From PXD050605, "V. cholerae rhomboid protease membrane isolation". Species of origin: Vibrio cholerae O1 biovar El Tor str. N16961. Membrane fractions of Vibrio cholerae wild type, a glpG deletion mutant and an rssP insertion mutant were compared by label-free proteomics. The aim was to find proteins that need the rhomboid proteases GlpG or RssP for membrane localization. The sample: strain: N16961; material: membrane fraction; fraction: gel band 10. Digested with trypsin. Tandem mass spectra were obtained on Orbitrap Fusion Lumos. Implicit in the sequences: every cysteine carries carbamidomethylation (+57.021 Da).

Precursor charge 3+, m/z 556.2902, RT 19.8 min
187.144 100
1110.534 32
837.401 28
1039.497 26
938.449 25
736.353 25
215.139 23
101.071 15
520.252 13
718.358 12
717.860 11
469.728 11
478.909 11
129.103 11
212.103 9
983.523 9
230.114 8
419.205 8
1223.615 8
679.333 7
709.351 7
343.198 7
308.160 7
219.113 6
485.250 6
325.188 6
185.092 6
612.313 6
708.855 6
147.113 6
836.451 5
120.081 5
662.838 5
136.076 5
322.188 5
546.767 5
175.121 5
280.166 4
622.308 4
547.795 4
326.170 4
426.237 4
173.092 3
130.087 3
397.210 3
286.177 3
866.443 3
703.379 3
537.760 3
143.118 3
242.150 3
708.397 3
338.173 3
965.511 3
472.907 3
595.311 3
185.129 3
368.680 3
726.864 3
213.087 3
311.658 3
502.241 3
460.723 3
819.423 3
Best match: TLQTIATTTGGHYFR
How sure: 99%
Modifications: none; Error: +0.8 ppm; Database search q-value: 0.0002; Protein match: VWFA domain-containing protein (VC_A0172, Q9KMZ4); Precursor neutral mass: 1665.849 Da; Residues the ladder does not order: T1-L2
Fragment ions:
101.071 imm Q
120.081 imm F
136.076 imm Y
173.092 AT internal
175.121 y1+
185.129 IA internal
187.144 a2+
212.103 QT-H2O internal
215.139 b2+
230.114 QT internal
242.150 LQ internal
286.177 TIA internal
311.658 y4++
322.188 y2+
325.188 b3-H2O+
326.170 b3-NH3+
343.198 b3+
368.680 y6++
419.205 y7++
426.237 b4-H2O+
460.723 y8-H2O++
469.728 y8++
485.250 y3+
520.252 y9++
546.767 y10-H2O++
612.313 y11++
622.308 y4+
662.838 y12++
679.333 y5+
717.860 y13-H2O++
718.358 y13-NH3++
726.864 y13++
736.353 y6+
837.401 y7+
938.449 y8+
1039.497 y9+
1110.534 y10+
1223.615 y11+
Likely also present: KFQLADYVK (2+), giving y1+ 147.113, y5+ 595.311, b6+ 703.379, y6+ 708.397, y7+ 836.451, b7+ 866.443, b8+ 965.511, y8+ 983.523